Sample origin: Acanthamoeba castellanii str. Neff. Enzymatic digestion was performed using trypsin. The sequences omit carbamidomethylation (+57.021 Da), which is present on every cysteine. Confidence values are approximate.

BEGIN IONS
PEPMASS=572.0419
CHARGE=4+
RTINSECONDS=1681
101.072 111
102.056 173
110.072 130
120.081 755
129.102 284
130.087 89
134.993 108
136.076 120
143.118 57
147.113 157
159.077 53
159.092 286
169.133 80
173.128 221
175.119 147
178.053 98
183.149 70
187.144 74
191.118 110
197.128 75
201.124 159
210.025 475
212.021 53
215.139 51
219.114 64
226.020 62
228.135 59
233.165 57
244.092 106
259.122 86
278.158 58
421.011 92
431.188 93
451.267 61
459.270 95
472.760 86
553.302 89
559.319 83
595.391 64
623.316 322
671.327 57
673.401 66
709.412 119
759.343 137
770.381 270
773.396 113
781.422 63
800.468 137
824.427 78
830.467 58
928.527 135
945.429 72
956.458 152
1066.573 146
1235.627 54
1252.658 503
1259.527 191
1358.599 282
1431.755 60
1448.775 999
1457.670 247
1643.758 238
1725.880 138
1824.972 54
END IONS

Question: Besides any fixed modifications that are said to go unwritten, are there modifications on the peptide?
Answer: The answer is no.

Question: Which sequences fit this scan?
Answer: {"FANEVFEPVWNKDHIANVR": "99%"}

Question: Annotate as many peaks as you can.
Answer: 102.056 [Imm-E], 110.072 [Imm-H], 120.081 [Imm-F], 159.092 [Imm-W], 175.119 [y1], 191.118 [a2], 219.114 [b2], 459.270 [y4], 671.327 [b17 3+], 709.412 [y6], 824.427 [y7], 1066.573 [y9], 1235.627 [y10-NH3], 1252.658 [y10], 1431.755 [y12-NH3], 1448.775 [y12]